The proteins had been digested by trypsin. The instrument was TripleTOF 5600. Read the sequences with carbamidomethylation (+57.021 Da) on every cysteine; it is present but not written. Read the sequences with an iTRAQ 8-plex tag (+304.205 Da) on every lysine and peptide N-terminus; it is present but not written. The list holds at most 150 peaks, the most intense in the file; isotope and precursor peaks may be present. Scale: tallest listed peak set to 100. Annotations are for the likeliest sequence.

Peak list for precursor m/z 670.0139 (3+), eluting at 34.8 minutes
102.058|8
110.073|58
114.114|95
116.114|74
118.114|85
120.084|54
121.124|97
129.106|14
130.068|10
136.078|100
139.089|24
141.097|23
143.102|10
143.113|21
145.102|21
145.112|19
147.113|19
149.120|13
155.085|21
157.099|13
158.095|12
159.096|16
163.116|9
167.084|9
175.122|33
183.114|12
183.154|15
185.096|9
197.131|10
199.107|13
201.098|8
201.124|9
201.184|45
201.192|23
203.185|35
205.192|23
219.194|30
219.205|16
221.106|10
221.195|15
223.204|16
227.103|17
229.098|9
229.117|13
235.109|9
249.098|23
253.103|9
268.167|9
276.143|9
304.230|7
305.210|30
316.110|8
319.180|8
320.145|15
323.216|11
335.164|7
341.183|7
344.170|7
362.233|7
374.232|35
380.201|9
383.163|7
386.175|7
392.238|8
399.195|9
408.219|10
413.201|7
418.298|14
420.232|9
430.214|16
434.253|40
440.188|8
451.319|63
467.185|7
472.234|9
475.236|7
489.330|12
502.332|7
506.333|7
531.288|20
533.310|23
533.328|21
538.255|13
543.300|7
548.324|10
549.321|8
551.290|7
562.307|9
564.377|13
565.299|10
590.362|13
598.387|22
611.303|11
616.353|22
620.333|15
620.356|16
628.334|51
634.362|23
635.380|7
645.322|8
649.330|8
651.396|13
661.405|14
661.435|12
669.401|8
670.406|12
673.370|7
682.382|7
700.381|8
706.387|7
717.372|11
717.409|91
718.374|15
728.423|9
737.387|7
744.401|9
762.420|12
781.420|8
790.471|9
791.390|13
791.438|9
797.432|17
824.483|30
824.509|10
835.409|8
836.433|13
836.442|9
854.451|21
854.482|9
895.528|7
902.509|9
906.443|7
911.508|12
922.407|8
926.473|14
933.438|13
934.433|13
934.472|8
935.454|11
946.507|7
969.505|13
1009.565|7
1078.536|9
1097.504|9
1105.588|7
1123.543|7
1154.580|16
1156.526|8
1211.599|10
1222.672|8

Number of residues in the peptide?
The peptide has 14 residues.

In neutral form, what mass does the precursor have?
The expression (m/z − 1.00728) × 3 evaluates to 2007.020 Da.

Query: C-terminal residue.
Arginine (R).

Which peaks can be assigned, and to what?
175.122 [y1 +R] | 620.356 [y5] | 717.409 [y6 +P] | 854.451 [y7 +H] | 969.505 [y8 +D] | 1211.599 [y10 +EL] | 434.253 [b1 +E] | 533.328 [b2 +V] | 634.362 [b3 +T] | 797.432 [b4 +Y] | 926.473 [b5 +E] | 1154.580 [b7 +LD] | 158.095 [y1-NH3] | 700.381 [y6-NH3] | 616.353 [b3-H2O] | 110.073 [Imm-H] | 136.078 [Imm-Y] | 305.210 [intact tag] | 114.114 [tag reporter] | 116.114 [tag reporter] | 118.114 [tag reporter]

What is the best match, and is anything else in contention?
EVTYELDHPGFQIR, probability 99%

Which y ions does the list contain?
y1, y5, y6, y7, y8 and y10.

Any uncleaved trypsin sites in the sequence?
Missed cleavages: none.

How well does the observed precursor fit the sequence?
With a calculated m/z of 670.0196, the error comes to -8.4 ppm.

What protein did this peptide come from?
CCR4-NOT transcription complex subunit 1 (CNOT1, A0ABI7VZ54), residues 356 to 369.